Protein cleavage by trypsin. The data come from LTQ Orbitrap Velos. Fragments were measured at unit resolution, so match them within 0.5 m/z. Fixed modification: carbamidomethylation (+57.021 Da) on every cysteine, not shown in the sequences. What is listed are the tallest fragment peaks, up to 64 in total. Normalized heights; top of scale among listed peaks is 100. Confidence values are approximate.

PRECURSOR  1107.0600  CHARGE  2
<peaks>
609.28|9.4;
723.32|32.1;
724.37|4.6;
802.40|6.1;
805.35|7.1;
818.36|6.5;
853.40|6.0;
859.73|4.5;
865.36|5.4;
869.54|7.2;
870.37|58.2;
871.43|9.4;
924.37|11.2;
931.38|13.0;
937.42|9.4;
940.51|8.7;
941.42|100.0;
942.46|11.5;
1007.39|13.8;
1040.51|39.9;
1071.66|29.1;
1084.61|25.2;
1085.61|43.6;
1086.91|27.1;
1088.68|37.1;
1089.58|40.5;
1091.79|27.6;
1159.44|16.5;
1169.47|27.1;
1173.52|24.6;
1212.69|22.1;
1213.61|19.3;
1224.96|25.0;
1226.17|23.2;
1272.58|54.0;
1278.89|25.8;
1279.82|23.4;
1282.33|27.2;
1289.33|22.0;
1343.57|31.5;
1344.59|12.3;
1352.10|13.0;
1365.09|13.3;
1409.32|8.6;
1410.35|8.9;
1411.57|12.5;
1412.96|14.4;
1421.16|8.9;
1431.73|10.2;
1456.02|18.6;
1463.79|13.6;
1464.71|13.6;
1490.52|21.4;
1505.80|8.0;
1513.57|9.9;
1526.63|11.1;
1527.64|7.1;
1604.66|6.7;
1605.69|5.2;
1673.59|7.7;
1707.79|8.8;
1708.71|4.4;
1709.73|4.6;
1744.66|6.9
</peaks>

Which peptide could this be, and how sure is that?
LLLEAM[+15.9949]DELEVAFNNTNVR[+6.0201]
Certainty: 99%

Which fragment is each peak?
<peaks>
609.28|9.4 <y5>;
723.32|32.1 <y6>;
724.37|4.6 <y6 isotope>;
802.40|6.1 <b7>;
805.35|7.1 <unassigned>;
818.36|6.5 <unassigned>;
853.40|6.0 <y7-NH3>;
859.73|4.5 <unassigned>;
865.36|5.4 <unassigned>;
869.54|7.2 <unassigned>;
870.37|58.2 <y7>;
871.43|9.4 <y7 isotope>;
924.37|11.2 <y8-NH3>;
931.38|13.0 <b8>;
937.42|9.4 <y16 2+>;
940.51|8.7 <unassigned>;
941.42|100.0 <y8>;
942.46|11.5 <y8 isotope>;
1007.39|13.8 <unassigned>;
1040.51|39.9 <y9>;
1071.66|29.1 <unassigned>;
1084.61|25.2 <unassigned>;
1085.61|43.6 <unassigned>;
1086.91|27.1 <unassigned>;
1088.68|37.1 <unassigned>;
1089.58|40.5 <unassigned>;
1091.79|27.6 <unassigned>;
1159.44|16.5 <unassigned>;
1169.47|27.1 <y10>;
1173.52|24.6 <b10>;
1212.69|22.1 <unassigned>;
1213.61|19.3 <unassigned>;
1224.96|25.0 <unassigned>;
1226.17|23.2 <unassigned>;
1272.58|54.0 <b11>;
1278.89|25.8 <unassigned>;
1279.82|23.4 <unassigned>;
1282.33|27.2 <unassigned>;
1289.33|22.0 <unassigned>;
1343.57|31.5 <b12>;
1344.59|12.3 <b12 isotope>;
1352.10|13.0 <unassigned>;
1365.09|13.3 <unassigned>;
1409.32|8.6 <unassigned>;
1410.35|8.9 <unassigned>;
1411.57|12.5 <y12>;
1412.96|14.4 <unassigned>;
1421.16|8.9 <unassigned>;
1431.73|10.2 <unassigned>;
1456.02|18.6 <unassigned>;
1463.79|13.6 <unassigned>;
1464.71|13.6 <unassigned>;
1490.52|21.4 <unassigned>;
1505.80|8.0 <unassigned>;
1513.57|9.9 <unassigned>;
1526.63|11.1 <y13>;
1527.64|7.1 <y13 isotope>;
1604.66|6.7 <b14>;
1605.69|5.2 <b14 isotope>;
1673.59|7.7 <y14>;
1707.79|8.8 <unassigned>;
1708.71|4.4 <unassigned>;
1709.73|4.6 <unassigned>;
1744.66|6.9 <y15>
</peaks>

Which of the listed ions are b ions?
b7, b8, b10, b11, b12 and b14.

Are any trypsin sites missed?
None present.